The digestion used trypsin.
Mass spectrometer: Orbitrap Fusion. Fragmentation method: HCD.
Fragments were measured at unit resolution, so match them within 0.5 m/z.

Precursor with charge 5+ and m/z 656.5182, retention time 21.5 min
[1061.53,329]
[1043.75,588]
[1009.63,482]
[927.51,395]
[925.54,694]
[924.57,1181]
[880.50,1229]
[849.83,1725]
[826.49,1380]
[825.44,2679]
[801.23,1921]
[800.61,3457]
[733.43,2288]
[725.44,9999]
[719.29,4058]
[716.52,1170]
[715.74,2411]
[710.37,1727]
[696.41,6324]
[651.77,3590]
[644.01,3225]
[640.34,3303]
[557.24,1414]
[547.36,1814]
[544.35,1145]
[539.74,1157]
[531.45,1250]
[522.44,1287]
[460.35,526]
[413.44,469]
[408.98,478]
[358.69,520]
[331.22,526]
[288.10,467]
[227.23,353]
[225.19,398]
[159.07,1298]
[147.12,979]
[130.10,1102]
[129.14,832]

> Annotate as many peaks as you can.
147.12 [y1 +K], 331.22 [y3 +AI], 460.35 [y4 +E], 547.36 [y5 +S], 733.43 [y6 +W], 880.50 [y7 +M[Oxidation]], 1009.63 [y8 +E], 225.19 [b2 +SH], 710.37 [b6], 825.44 [b7 +D], 413.44 [b7^2], 924.57 [b8 +V], 1061.53 [b9 +H], 531.45 [b9^2], 1043.75 [b19^2], 696.41 [b19^3], 725.44 [b20^3 +S], 800.61 [b22^3 +PE], 849.83 [b23^3 +M[Oxidation]], 129.14 [y1-H2O], 130.10 [y1-NH3], 522.44 [b9-H2O^2], 159.07 [immonium W], 826.49 [b7+i], 925.54 [b8+i]

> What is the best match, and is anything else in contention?
SHIRTDDVHAKDNTRPGANSPEM[Oxidation]WSEAIK (prob. 0.98)

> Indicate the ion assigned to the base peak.
Identity of m/z 725.44: b20^3 - the first 20 residues (SHIRTDDVHAKDNTRPGANS), charge 3+.

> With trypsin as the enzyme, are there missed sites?
2 in total, after R4 and K11.

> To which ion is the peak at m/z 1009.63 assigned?
The m/z 1009.63 peak is y8, meaning the last 8 residues (EMWSEAIK), charge 1+.